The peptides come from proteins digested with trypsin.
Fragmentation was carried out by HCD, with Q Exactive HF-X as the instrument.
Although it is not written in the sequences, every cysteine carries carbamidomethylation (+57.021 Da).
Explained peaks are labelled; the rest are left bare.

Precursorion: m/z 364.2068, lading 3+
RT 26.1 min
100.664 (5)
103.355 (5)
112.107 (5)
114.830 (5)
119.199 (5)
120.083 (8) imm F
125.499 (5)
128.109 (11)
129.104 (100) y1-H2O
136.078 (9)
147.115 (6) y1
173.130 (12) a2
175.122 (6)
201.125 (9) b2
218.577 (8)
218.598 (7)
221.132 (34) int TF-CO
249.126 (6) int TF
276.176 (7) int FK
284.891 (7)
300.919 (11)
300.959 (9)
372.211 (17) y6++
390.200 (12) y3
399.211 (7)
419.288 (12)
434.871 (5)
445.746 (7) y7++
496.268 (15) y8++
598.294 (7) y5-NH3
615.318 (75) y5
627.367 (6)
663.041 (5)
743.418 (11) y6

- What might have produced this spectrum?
  VTFKPQNEK
Assignment confidence: secure
Could also be: nothing close

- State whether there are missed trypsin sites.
  It has none.

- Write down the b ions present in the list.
  b2.

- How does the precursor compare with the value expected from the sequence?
  The mass error is +15.3 ppm, as the calculated m/z is 364.2012.